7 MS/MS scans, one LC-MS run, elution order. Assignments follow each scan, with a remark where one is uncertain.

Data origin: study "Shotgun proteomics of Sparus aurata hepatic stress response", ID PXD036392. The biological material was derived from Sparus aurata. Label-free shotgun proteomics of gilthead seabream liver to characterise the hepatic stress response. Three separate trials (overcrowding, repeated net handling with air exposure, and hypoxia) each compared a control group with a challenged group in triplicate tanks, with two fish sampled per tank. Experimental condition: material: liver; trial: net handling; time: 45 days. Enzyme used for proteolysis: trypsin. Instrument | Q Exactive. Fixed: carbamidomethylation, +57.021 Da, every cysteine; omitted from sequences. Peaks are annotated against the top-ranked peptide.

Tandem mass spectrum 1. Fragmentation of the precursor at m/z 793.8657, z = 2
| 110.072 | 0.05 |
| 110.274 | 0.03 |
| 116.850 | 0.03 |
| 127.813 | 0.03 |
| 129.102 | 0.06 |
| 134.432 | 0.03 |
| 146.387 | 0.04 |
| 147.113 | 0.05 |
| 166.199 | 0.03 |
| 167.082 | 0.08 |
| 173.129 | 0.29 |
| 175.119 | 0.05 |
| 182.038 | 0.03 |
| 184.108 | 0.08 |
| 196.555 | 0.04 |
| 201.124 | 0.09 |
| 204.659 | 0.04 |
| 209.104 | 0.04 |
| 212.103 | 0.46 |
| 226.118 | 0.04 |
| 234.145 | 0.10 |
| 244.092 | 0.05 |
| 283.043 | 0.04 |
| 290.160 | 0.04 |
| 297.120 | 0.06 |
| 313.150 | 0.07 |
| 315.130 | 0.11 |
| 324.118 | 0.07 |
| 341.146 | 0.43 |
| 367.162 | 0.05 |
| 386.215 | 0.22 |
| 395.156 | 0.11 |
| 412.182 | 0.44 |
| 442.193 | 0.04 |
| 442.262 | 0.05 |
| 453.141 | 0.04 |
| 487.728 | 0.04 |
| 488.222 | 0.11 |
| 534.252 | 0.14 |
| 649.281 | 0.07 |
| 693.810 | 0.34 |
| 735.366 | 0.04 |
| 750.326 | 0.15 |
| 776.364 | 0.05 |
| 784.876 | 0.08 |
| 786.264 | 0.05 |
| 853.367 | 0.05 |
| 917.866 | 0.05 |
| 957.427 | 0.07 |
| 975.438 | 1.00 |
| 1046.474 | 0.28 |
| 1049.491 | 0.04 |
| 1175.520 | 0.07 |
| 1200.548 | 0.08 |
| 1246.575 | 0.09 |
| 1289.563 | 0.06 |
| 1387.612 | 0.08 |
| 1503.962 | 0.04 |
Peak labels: 129.102 = y1-H2O+; 147.113 = y1+; 173.129 = a2+; 184.108 = internal-PN-CO; 201.124 = b2+; 212.103 = internal-PN; 226.118 = internal-PQ; 234.145 = y2+; 244.092 = internal-NE; 297.120 = internal-NEA-H2O; 315.130 = internal-NEA; 341.146 = internal-PNE; 412.182 = internal-PNEA; 442.193 = internal-PQTN[+0.9840]; 488.222 = y9++; 534.252 = y5+; 649.281 = y6+; 693.810 = y13++; 750.326 = y7+; 957.427 = y9-H2O+; 975.438 = y9+; 1046.474 = y10+; 1175.520 = y11+; 1289.563 = y12+
Proposed peptides:
1) TVPNEAPQTN[+0.9840]GNESK | 0.99
Precursor error: -3.2 ppm
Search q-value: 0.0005
Measured neutral mass: 1585.717 Da
Order not fixed by the main ion series: T1-V2, P7-Q8, G11-E13

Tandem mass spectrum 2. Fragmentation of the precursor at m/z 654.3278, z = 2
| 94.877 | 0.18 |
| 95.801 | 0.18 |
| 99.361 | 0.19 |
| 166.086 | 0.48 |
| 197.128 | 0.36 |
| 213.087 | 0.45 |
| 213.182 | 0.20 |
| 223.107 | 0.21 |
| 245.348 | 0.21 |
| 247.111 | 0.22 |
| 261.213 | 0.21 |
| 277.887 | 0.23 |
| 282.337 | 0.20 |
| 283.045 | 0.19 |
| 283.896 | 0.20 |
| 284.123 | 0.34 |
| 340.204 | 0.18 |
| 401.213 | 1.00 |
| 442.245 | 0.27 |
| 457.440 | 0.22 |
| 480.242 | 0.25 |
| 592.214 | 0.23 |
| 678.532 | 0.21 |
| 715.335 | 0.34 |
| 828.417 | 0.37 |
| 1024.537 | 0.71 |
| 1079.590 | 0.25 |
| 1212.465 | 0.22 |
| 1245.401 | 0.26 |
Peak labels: 197.128 = internal-PV; 213.087 = b2+; 284.123 = b3+; 401.213 = y3+; 480.242 = b5+; 715.335 = y7+; 828.417 = y8+; 1024.537 = y10+
Proposed peptides:
1) PDAPVLAAGDPER | 0.70
2) something unlisted | 0.30
Measured neutral mass: 1306.641 Da

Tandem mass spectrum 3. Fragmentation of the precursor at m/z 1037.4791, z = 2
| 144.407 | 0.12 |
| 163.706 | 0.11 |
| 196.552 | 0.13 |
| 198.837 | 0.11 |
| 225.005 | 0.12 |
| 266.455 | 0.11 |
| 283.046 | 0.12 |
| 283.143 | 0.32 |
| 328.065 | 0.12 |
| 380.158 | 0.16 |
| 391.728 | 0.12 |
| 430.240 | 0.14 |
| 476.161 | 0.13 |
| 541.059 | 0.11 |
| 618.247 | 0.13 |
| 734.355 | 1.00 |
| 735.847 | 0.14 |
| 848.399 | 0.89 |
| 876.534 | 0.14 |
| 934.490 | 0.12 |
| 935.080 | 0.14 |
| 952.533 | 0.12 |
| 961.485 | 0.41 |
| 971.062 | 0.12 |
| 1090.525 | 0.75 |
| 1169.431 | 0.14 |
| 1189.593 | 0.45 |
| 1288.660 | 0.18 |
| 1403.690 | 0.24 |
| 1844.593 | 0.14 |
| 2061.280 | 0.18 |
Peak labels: 283.143 = a2+; 380.158 = b3-H2O+; 734.355 = y6+; 848.399 = y7+; 961.485 = y8+; 1090.525 = y9+; 1189.593 = y10+; 1288.660 = y11+; 1403.690 = y12+
Proposed peptides:
1) FYSASDDVVELNPSNFNR | 0.90
Precursor error: -0.1 ppm
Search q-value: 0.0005
Measured neutral mass: 2072.944 Da
Order not fixed by the main ion series: F1-D6, P13-R18

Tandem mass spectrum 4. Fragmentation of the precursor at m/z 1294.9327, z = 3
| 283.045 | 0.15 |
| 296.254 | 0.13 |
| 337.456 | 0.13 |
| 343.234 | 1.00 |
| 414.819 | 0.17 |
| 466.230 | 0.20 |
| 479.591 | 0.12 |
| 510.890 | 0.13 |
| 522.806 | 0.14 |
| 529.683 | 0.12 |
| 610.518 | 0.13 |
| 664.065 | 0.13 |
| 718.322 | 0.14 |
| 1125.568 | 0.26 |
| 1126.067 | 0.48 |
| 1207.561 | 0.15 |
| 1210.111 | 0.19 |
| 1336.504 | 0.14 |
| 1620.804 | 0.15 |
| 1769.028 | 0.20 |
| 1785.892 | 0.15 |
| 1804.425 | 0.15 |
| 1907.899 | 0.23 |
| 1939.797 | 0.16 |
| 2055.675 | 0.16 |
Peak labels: 343.234 = y3+; 466.230 = internal-PPAAE; 1126.067 = y20++; 1210.111 = y22++; 1336.504 = b12+; 1785.892 = y15+
Proposed peptides:
1) LGLSCEEQGSCDQPAPPAAEPQ[+0.9840]KEEEWSDSLIPVK | 0.40
2) LGLSCEEQGSCDQPAPPAAEPQKEEEWSDSLIPVK via the M+1 peak | 0.10
3) something unlisted | 0.50
The 1 Da shift has two readings: isotope or deamidation.
Measured neutral mass: 3881.776 Da

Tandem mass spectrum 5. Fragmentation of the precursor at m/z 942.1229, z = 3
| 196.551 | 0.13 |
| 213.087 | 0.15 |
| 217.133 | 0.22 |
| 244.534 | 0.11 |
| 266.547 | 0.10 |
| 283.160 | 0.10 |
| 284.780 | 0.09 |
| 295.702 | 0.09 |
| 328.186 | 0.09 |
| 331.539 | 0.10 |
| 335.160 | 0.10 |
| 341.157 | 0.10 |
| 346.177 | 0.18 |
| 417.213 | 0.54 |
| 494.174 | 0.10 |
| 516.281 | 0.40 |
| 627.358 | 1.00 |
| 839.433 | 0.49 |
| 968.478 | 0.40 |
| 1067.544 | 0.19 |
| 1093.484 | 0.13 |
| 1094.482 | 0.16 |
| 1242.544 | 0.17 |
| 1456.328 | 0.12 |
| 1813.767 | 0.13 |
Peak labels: 213.087 = internal-PD; 217.133 = a2+; 346.177 = b3+; 417.213 = b4+; 516.281 = b5+; 627.358 = y5+; 839.433 = y7+; 968.478 = y8+; 1067.544 = y9+
Proposed peptides:
1) PFTAVPSGNLTENWNEVEPDPNQLR | 0.90
Precursor error: +0.2 ppm
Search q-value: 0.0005
Measured neutral mass: 2823.347 Da
Order not fixed by the main ion series: P1-T3, P6-E16, P19-D20, P21-R25

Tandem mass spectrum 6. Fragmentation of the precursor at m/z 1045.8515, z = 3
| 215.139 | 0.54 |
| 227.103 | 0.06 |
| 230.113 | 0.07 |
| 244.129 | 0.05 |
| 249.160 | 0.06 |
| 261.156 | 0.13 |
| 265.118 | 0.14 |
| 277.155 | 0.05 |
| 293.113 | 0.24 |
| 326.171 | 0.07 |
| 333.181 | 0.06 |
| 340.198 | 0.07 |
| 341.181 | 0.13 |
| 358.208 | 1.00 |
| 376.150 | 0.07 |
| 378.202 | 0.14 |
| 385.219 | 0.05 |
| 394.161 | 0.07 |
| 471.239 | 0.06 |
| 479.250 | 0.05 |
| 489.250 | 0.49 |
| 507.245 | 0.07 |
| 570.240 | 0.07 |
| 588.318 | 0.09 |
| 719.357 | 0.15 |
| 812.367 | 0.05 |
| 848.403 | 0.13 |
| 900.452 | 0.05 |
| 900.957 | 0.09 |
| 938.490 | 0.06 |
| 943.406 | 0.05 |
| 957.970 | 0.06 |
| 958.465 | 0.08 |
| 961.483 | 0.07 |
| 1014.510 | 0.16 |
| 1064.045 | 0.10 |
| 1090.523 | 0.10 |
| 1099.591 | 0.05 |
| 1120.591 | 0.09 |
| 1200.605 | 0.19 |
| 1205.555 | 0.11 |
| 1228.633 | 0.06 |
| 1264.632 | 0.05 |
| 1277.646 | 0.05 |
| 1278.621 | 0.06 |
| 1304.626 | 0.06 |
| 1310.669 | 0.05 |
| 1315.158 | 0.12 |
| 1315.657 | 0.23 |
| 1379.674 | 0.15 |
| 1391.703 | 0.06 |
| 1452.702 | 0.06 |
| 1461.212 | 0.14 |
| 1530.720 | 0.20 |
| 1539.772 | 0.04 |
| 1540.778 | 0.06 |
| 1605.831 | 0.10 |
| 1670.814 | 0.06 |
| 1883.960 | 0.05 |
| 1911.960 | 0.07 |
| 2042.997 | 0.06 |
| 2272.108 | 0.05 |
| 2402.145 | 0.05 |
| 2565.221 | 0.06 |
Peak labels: 215.139 = b2+; 227.103 = internal-PE; 230.113 = internal-TQ; 244.129 = y2-NH3+; 249.160 = internal-LY-CO; 261.156 = y2+; 265.118 = internal-YE-CO; 277.155 = internal-LY; 293.113 = internal-YE; 326.171 = internal-VPE; 340.198 = y3-H2O+; 341.181 = y3-NH3+; 358.208 = y3+; 376.150 = internal-YET-H2O; 378.202 = b3+; 385.219 = internal-DR[+14.0157]V; 394.161 = internal-YET; 471.239 = y4-H2O+; 479.250 = a4+; 489.250 = y4+; 507.245 = b4+; 570.240 = internal-PEVDE; 588.318 = y5+; 719.357 = y6+; 848.403 = y7+; 900.452 = y15++; 900.957 = y15++ M+1; 957.970 = y16++; 958.465 = y16++ M+1; 961.483 = y8+; 1014.510 = y17++; 1064.045 = y18++; 1090.523 = y9+; 1120.591 = y19++; 1200.605 = y20++; 1205.555 = y10+; 1264.632 = y21++; 1304.626 = y11+; 1315.158 = y22++; 1315.657 = y22++ M+1; 1379.674 = y23++; 1452.702 = y24-NH3++; 1461.212 = y24++; 1530.720 = y13+; 1605.831 = b13+
Proposed peptides:
1) TLYETQCLVLDR[+14.0157]VPEVDEIEMVMPNK | 0.85
2) something unlisted | 0.15
Precursor error: -0.4 ppm
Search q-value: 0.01
Measured neutral mass: 3134.533 Da
Order not fixed by the main ion series: T1-L2, R12-V13, P14-E15, N25-K26

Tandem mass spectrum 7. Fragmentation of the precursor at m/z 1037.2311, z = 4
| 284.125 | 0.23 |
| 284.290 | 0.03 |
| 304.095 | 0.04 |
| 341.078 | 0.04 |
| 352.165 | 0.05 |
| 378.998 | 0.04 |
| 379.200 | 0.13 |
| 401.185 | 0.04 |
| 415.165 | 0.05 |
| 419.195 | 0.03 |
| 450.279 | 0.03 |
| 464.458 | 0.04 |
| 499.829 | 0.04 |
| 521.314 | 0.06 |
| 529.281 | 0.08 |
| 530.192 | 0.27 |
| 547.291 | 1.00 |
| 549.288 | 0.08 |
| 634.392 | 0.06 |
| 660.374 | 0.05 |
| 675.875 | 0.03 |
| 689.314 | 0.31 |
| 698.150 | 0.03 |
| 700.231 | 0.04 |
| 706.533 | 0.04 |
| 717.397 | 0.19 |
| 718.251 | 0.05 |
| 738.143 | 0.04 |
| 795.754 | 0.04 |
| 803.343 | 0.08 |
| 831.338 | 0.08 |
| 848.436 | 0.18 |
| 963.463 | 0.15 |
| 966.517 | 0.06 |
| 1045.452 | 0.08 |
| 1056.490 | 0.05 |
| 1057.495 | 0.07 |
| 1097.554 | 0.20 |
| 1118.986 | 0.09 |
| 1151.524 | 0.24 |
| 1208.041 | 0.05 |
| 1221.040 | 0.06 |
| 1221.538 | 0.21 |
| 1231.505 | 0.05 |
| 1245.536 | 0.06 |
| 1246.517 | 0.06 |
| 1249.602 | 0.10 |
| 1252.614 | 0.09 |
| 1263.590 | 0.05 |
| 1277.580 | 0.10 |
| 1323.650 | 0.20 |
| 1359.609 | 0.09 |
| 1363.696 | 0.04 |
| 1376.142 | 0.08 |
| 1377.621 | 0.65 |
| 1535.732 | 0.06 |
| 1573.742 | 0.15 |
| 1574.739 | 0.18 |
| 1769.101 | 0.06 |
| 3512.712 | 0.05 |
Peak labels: 284.125 = internal-PEG; 304.095 = internal-GMD; 352.165 = internal-FFG; 379.200 = y3+; 401.185 = internal-PAMT; 415.165 = internal-PEGM; 450.279 = internal-PVPR; 521.314 = b5+; 529.281 = y5-H2O+; 530.192 = internal-PEGMD; 547.291 = y5+; 660.374 = y6+; 689.314 = y13++; 717.397 = y7+; 848.436 = y8+; 963.463 = y9+; 966.517 = b9+; 1045.452 = b19++; 1097.554 = b10+; 1118.986 = b20++; 1151.524 = y11+; 1221.040 = b22++; 1221.538 = b22++ M+1; 1277.580 = b23++; 1323.650 = b12+; 1359.609 = y13-H2O+; 1377.621 = y13+; 1535.732 = b14+; 1574.739 = b15-H2O+
Proposed peptides:
1) APVPRPGYQMPEPDGCSSYFFGLP[+15.9949]VPEGMDMGIPAMTK via the M+3 peak | 0.90
Measured neutral mass: 4144.895 Da (M+3 peak)
Order not fixed by the main ion series: A1-R5, P6-Q9, P11-E12, P13-D14, G15-Y19, F21-G22, P24-V25, P26-E27, G28-M29, P34-A35, M36-K38